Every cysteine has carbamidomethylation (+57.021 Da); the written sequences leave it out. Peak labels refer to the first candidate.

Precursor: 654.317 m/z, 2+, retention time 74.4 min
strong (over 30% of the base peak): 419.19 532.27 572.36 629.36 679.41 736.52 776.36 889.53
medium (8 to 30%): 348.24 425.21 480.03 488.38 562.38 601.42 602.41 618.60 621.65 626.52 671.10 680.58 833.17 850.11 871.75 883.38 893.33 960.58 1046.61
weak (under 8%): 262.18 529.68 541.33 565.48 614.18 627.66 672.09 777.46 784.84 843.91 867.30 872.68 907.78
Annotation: 262.18 (y2+), 425.21 (y3+), 572.36 (y4+), 629.36 (y5+), 776.36 (y6+), 889.53 (y7+), 960.58 (y8+), 562.38 (y9++), 348.24 (b3+), 419.19 (b4+), 532.27 (b5+), 679.41 (b6+), 736.52 (b7+), 883.38 (b8+), 1046.61 (b9+), 680.58 (b6+ isotope), 777.46 (y6+ isotope)
First choice: (+27.99)-GVYAIFGFYDK (strong)
Formula: C65H86N12O17
Calculated mass: 1306.6234 Da
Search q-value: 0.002
Observed mass: 1306.619 Da
Stretches of unproven order: G1-V2, D10-K11

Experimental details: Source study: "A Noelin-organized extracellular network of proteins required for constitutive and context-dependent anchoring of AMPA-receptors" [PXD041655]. Species listed for the study: Mus musculus and Rattus norvegicus. Experimental condition: method: Orbitrap Elite, nanoLC-MS/MS, CID top-10, positive; genotype: Noelin-1/2/3 triple knockout; treatment: affinity purification with anti-GluA1-4 antibody mix. Enzyme: trypsin. Fragmentation by CID. Low-resolution MS/MS; allow 0.5 m/z on fragment masses.